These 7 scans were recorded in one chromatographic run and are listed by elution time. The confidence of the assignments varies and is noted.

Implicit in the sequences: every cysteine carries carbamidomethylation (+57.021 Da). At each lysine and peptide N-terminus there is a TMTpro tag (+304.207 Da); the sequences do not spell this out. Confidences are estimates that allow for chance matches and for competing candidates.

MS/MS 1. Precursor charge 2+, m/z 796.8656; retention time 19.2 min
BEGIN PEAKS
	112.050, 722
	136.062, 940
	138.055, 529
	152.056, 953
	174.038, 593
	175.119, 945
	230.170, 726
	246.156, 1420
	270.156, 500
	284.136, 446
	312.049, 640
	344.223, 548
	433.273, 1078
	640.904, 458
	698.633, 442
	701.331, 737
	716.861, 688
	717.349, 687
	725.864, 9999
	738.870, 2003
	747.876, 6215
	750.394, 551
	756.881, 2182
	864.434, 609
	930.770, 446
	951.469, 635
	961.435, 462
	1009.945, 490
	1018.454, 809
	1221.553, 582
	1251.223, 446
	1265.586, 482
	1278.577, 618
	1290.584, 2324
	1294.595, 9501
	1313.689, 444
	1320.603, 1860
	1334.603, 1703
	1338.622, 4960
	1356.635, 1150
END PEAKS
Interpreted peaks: {"175.119": "y1 +R", "246.156": "y2 +A", "433.273": "b1 +Q", "750.394": "b4 +TSE", "864.434": "b5 +N", "951.469": "b6 +S", "961.435": "y9-H3PO4", "747.876": "parent-H3PO4^2"}
Best match: QTSENSQTS[Phospho]AR
Confidence: 80%
Next best: QTSENSQT[Phospho]SAR (confidence 15%)
The site of the modification is ambiguous.
Observed mass: 1591.717 Da

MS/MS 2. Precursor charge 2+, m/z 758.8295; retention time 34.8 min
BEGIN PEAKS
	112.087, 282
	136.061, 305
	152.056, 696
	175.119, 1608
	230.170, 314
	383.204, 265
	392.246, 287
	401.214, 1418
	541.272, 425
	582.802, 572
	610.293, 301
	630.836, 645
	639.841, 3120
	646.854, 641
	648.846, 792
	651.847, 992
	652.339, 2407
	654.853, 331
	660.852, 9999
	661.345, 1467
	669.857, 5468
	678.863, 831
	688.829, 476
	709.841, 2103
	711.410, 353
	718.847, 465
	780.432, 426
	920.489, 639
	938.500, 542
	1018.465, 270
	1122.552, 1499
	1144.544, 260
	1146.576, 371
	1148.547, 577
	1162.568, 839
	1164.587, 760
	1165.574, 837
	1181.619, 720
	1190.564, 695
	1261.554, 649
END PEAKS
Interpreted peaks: {"175.119": "y1 +R", "401.214": "y3 +PE", "392.246": "b1 +S", "711.410": "b3 +YR", "383.204": "y3-H2O", "541.272": "y5-H3PO4", "780.432": "b4-H3PO4", "1018.465": "b6-H3PO4", "709.841": "parent-H3PO4^2", "112.087": "Imm-R-NH3"}
Best match: SYRS[Phospho]AS[Phospho]PER
Confidence: 99%
Next best: nothing close
Modified residues: phosphorylation on S4 and phosphorylation on S6; Error: -0.0 ppm; Cleavages seen: 4 of 8; Observed mass: 1515.644 Da

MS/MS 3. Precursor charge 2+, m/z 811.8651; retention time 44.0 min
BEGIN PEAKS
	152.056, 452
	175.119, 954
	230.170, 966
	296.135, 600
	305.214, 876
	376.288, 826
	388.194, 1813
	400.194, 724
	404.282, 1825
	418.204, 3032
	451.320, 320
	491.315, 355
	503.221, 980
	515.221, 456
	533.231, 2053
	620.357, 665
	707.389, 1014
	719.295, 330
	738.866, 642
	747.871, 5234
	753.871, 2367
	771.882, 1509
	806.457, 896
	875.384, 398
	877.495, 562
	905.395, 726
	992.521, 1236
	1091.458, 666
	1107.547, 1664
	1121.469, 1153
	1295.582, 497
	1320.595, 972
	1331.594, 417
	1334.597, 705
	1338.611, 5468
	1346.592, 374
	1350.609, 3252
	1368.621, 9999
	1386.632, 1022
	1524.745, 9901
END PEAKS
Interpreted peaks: {"175.119": "y1 +R", "404.282": "b1 +V", "491.315": "b2 +S", "620.357": "b3 +E", "707.389": "b4 +S", "806.457": "b5 +V", "877.495": "b6 +A", "992.521": "b7 +D", "1107.547": "b8 +D", "418.204": "y4-H3PO4", "533.231": "y5-H3PO4", "719.295": "y7-H3PO4", "905.395": "y9-H3PO4", "1121.469": "y11-H3PO4", "376.288": "a1", "305.214": "whole tag"}
Best match: VSESVADDSS[Phospho]SR
Confidence: 40%
Next best: VSESVADDSSS[Phospho]R (confidence 35%); VSESVADDS[Phospho]SSR (confidence 25%)
The site of the modification is ambiguous.
Observed mass: 1621.716 Da

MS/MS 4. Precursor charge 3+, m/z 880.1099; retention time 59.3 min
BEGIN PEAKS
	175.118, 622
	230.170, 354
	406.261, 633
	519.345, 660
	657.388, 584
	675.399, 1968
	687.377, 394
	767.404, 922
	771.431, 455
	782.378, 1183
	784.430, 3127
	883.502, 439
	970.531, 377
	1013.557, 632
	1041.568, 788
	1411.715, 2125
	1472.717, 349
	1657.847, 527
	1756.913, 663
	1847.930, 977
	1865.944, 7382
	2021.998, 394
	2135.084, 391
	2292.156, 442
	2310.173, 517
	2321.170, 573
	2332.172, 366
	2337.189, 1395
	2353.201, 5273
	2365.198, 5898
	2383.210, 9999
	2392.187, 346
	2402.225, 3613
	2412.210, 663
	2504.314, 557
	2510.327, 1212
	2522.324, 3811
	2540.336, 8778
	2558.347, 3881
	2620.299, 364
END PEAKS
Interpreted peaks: {"175.118": "y1 +R", "687.377": "y7", "784.430": "y8 +P", "883.502": "y9 +V", "970.531": "y10 +S", "1041.568": "y11 +A", "1865.944": "y19", "406.261": "b1 +T", "519.345": "b2 +L", "767.404": "y8-NH3", "1847.930": "y19-H2O", "2021.998": "y21-H3PO4", "2135.084": "y22-H3PO4", "675.399": "b4-H3PO4", "1657.847": "b14-H3PO4", "1756.913": "b15-H3PO4"}
Best match: TLSS[Phospho]PSNRPSGEASVPPTSAVGR
Confidence: 80%
Next best: TLS[Phospho]SPSNRPSGEASVPPTSAVGR (confidence 10%); something else (confidence 10%)
The site of the modification is ambiguous.
Observed mass: 2637.308 Da

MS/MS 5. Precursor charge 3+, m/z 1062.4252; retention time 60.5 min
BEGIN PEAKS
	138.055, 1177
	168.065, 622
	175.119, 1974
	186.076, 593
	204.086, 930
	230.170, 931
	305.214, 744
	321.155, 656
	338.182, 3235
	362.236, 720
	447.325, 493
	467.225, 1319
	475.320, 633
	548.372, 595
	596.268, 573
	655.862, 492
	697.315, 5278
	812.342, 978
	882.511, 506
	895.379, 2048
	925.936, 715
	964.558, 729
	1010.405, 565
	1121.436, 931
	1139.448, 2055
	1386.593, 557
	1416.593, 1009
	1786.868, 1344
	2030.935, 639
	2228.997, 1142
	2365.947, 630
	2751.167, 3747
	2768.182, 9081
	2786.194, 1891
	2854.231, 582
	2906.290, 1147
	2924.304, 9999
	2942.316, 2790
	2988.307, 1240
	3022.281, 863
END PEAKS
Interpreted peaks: {"175.119": "y1 +R", "338.182": "y2 +Y", "467.225": "y3 +E", "596.268": "y4 +E", "697.315": "y5 +T", "812.342": "y6 +D", "362.236": "b1 +G", "475.320": "b2 +L", "321.155": "y2-NH3", "895.379": "y7-H3PO4", "1010.405": "y8-H3PO4", "1139.448": "y9-H3PO4", "925.936": "b15-H3PO4^2", "447.325": "a2", "305.214": "whole tag"}
Best match: GLM[Oxidation]AGGRPEGQYS[Phospho]EDEDT[Phospho]DTEEYR
Confidence: 85%
Next best: something else (confidence 15%)
Modified residues: oxidation on M3, phosphorylation on S13 and phosphorylation on T18; Error: -0.1 ppm; Cleavages seen: 8 of 23; Observed mass: 3184.254 Da

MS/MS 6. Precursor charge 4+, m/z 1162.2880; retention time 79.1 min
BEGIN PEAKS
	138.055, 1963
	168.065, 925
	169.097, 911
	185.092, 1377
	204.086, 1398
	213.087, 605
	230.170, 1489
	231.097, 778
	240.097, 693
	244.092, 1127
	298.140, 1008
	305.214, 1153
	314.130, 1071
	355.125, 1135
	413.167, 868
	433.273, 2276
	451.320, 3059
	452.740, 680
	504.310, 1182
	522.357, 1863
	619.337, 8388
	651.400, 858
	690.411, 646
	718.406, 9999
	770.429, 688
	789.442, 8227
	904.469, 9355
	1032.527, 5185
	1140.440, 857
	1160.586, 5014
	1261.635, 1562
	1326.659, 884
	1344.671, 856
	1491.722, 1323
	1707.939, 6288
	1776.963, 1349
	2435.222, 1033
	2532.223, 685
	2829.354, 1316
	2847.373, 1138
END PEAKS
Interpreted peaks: {"451.320": "y1 +K", "522.357": "y2 +A", "651.400": "y3 +E", "433.273": "b1 +Q", "504.310": "b2 +A", "619.337": "b3 +D", "718.406": "b4 +V", "789.442": "b5 +A", "904.469": "b6 +D", "1032.527": "b7 +Q", "1160.586": "b8 +Q", "1261.635": "b9 +T", "1491.722": "b11 +TE", "770.429": "y8-H3PO4^2", "1707.939": "y10-H3PO4", "1344.671": "b10-H2O", "690.411": "a4", "169.097": "int PA", "213.087": "int TE-H2O", "231.097": "int TE", "244.092": "int DQ", "298.140": "int PAE", "305.214": "whole tag"}
Best match: QADVADQQTTELPAENGETENQS[Phospho]PAS[Phospho]EEEKEAK
Confidence: 90%
Next best: QADVADQQTTELPAENGET[Phospho]ENQSPAS[Phospho]EEEKEAK (confidence 5%)
The site of the modification is ambiguous.
Modified residues: phosphorylation on S23 and phosphorylation on S26; Error: -4.0 ppm; Cleavages seen: 13 of 32; Observed mass: 4645.123 Da

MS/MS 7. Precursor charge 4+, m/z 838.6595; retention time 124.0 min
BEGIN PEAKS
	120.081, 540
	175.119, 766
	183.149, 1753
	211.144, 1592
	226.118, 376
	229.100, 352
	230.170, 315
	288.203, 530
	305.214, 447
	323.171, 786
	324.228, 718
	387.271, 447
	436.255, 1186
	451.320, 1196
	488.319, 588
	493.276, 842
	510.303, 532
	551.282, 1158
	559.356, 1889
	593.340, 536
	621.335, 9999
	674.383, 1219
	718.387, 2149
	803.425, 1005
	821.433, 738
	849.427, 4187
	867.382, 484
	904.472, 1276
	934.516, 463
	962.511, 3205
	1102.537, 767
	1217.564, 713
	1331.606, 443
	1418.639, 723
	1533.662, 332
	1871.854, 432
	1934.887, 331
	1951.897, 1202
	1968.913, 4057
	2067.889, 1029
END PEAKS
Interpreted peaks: {"175.119": "y1 +R", "288.203": "y2 +L", "387.271": "y3 +V", "488.319": "y4 +T", "559.356": "y5 +A", "674.383": "y6 +D", "803.425": "y7 +E", "904.472": "y8 +T", "436.255": "b1 +M", "493.276": "b2 +G", "621.335": "b3 +Q", "718.387": "b4 +P", "849.427": "b5 +M", "962.511": "b6 +L", "1102.537": "y10-H3PO4", "1217.564": "y11-H3PO4", "1331.606": "y12-H3PO4", "1418.639": "y13-H3PO4", "1533.662": "y14-H3PO4", "1871.854": "y17-H3PO4", "1968.913": "y18-H3PO4", "593.340": "a3", "821.433": "a5", "934.516": "a6", "183.149": "int LP-CO", "211.144": "int LP", "226.118": "int QP", "229.100": "int PM", "323.171": "int PPQ", "324.228": "int LPI", "551.282": "int PPQLD", "305.214": "whole tag"}
Best match: MGQPMLPILPPQLDSNDS[Phospho]ETEDATVLR
Confidence: 98%
Next best: nothing close
Modified residues: phosphorylation on S18; Error: -0.3 ppm; Cleavages seen: 14 of 26; Observed mass: 3350.609 Da

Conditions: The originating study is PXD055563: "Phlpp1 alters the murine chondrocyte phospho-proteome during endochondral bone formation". Organism of origin: Mus musculus. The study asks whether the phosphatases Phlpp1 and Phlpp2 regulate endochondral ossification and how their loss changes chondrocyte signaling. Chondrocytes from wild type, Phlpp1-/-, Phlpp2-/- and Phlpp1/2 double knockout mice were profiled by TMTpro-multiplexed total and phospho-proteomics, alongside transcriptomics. Experimental condition: material: chondrocytes; extract: phosphopeptide enriched (Fe-NTA); fraction: 05. Proteins were cut into peptides with trypsin. Acquisition instrument: Orbitrap Fusion Lumos.